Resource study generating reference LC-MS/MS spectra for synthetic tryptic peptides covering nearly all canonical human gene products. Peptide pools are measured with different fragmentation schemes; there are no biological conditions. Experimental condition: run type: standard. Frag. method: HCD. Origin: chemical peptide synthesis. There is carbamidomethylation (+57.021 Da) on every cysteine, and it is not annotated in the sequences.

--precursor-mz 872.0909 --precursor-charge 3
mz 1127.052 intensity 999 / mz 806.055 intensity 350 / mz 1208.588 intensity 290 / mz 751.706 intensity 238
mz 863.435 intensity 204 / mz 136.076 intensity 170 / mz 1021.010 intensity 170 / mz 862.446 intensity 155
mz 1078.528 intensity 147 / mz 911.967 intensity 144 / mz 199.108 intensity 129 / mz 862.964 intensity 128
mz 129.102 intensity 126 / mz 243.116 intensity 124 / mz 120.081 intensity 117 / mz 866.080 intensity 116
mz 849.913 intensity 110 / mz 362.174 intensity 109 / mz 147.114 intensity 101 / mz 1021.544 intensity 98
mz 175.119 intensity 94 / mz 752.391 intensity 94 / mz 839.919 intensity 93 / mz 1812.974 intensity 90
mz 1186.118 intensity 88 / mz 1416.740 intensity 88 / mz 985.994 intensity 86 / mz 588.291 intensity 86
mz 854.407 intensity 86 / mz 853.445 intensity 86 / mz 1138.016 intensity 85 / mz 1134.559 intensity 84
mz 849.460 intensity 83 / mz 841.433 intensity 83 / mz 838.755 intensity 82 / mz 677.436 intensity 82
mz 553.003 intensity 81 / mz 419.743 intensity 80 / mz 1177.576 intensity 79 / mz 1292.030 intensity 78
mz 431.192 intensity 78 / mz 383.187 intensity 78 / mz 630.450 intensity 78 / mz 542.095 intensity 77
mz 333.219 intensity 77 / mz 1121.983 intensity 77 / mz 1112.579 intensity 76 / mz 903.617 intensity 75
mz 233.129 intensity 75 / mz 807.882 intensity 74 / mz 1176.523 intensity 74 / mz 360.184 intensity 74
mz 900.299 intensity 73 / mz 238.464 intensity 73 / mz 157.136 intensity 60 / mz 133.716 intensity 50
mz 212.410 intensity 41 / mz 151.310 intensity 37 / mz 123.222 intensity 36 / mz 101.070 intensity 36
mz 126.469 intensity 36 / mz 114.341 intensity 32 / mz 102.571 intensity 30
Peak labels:
- 175.12: y1
- 911.97: y15 2+
- 1021.01: y17 2+
- 1078.53: y18 2+
- 1127.05: y19 2+
- 751.71: y19 3+
- 1208.59: y20 2+
- 806.06: y20 3+
- 199.11: b2
- 362.17: b3
- 866.08: prec-H2O 3+
- 431.19: internal PDAF
- 101.07: imm Q
- 120.08: imm F
- 136.08: imm Y
Possible identities:
* TPYPDAFQCAVVDNLIYCVGRR - 0.90
Modifications: only the fixed ones; Chemical formula: C115H176N32O34S2; Precursor mass error: +1.6 ppm; Matched intensity: 45%; Cleavages seen: 6 of 21